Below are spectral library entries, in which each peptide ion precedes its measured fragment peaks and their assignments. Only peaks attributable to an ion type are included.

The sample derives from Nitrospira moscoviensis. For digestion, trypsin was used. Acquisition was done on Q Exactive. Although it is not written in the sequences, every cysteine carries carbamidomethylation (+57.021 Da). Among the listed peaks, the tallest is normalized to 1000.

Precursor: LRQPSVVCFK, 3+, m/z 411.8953
86.097;1000 <imm. L/I>
101.072;328 <imm. Q>
112.087;285 <imm. R-NH3>
120.081;769 <imm. F>
129.102;894 <y1-H2O>
130.086;591 <y1-NH3>
147.112;590 <y1>
294.180;536 <y2>
398.249;792 <b3>
454.209;521 <y3>
553.273;485 <y4>
564.319;284 <b5-H2O>
Reliability: 0.99

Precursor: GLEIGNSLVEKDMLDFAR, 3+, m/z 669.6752
143.117;1000 <a2>
171.112;569 <b2>
172.070;81 <internal GN>
175.118;301 <y1>
241.091;92 <internal GNS-H2O>
259.103;150 <internal GNS>
300.154;189 <b3>
372.188;82 <internal IGNS>
393.222;325 <y3>
508.246;123 <y4>
621.335;95 <y5>
712.364;73 <y12(2+)>
752.375;201 <y6>
797.891;177 <y14(2+)>
867.397;253 <y7>
995.492;223 <y8>
1124.535;315 <y9>
1223.601;252 <y10>
Reliability: 0.99

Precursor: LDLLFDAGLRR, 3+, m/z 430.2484
112.087;251 <imm. R-NH3>
120.081;760 <imm. F>
175.118;489 <y1>
201.122;436 <a2>
229.117;585 <b2>
286.682;1000 <y5(2+)>
417.729;581 <y7(2+)>
474.273;470 <y8(2+)>
530.815;324 <y9(2+)>
588.324;332 <y10(2+)>
670.363;318 <y6-NH3>
817.427;265 <y7-NH3>
Reliability: 0.99